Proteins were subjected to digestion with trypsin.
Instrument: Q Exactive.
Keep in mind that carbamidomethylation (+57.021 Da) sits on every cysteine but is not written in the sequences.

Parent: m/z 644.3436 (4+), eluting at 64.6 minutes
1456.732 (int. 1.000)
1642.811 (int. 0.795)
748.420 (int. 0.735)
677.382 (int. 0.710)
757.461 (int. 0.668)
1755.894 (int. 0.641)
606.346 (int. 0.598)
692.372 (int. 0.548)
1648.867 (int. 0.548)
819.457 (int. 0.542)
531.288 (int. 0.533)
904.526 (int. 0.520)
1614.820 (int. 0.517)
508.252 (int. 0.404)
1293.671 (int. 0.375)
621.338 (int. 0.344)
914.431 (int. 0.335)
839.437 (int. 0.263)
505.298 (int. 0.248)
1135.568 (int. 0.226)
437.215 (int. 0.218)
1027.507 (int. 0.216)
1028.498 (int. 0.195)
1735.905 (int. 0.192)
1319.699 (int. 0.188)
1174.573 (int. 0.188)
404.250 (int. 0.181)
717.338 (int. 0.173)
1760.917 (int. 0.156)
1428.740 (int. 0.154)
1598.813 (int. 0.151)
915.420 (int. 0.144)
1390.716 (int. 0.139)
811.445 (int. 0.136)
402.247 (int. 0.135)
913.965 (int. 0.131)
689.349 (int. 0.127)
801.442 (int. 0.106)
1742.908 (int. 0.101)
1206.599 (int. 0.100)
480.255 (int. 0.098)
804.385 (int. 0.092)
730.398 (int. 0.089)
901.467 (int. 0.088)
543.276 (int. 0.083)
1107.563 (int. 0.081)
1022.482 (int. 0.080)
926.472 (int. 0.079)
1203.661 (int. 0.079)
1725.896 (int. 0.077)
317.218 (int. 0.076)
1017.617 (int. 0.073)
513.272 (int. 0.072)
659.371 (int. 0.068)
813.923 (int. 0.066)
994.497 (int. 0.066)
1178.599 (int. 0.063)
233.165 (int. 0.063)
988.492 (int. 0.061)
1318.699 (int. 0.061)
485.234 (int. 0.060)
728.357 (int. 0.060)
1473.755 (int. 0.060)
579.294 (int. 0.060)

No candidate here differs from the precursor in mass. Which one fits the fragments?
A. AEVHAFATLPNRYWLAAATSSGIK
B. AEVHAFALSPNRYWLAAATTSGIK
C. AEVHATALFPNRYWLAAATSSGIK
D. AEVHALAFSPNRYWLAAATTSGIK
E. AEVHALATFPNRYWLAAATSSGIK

Option D: AEVHALAFSPNRYWLAAATTSGIK.

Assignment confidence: 99%
Labelled peaks:
317.22 → y3
404.25 → y4
505.30 → y5
606.35 → y6
677.38 → y7
748.42 → y8
819.46 → y9
1648.87 → y15
1735.91 → y16
437.22 → b4
508.25 → b5
621.34 → b6
692.37 → b7
839.44 → b8
926.47 → b9
1293.67 → b12
1456.73 → b13
1642.81 → b14
1755.89 → b15
913.97 → b16++
659.37 → y7-H2O
801.44 → y9-H2O
480.26 → a5
811.45 → a8
1428.74 → a13
1614.82 → a14